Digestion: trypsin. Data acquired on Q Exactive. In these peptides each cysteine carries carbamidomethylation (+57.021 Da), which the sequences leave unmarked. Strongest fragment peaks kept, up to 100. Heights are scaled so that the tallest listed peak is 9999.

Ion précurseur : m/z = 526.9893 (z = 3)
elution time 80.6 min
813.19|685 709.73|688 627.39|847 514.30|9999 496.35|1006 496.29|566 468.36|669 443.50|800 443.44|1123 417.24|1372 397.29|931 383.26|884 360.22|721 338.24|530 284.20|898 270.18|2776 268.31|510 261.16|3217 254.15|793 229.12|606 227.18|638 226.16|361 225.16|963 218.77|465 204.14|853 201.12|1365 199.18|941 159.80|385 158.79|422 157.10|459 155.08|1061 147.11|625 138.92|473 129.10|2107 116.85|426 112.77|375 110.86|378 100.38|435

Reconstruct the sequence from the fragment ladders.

Given a precursor m/z of 526.9893 and a charge of 3+, the neutral mass equals 1577.946 Da.

We read the y series from the C-terminus, starting from water plus a proton (19.018):
y1 147.11: +128.09 = K
y2 204.14: +57.03 = G
y3 261.16: +57.02 = G
y4 360.22: +99.06 = V
y5 417.24: +57.02 = G
y6 514.30: +97.06 = P
y7 627.39: +113.09 = L/I
End of the y ladder to MH+: 951.56 = a stretch of undetermined residues

Starting from a proton (1.007), the b series reads from the N-terminus:
b(n) 157.10: +156.09 = tentatively R, or G + V, order unknown
b(n) 270.18: +113.08 = L/I
b(n) 383.26: +113.08 = L/I
b(n) 496.35: +113.09 = L/I

b 496.35 plus y 627.39 differs from the neutral mass plus two protons by 456.22 = a stretch of undetermined residues

Together the steps give <156.09>LLL<456.22>LPGVGGK, with each open stretch written as its mass. Each L may be isoleucine.

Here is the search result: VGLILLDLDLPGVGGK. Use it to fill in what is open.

156.09 = VG (calculated 156.090)
456.22 = LDLD (calculated 456.222)
The peptide's calculated mass is 1577.939 Da.

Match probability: 0.99
Annotation:
129.10 → a2
147.11 → y1
155.08 → int. PG
157.10 → b2
199.18 → int. LI-CO
201.12 → int. LD-CO
204.14 → y2
227.18 → int. LI
229.12 → int. LD
254.15 → int. PGV
261.16 → y3
270.18 → b3
284.20 → int. GLI
360.22 → y4
383.26 → b4
417.24 → y5
468.36 → a5
496.35 → b5
514.30 → y6
627.39 → y7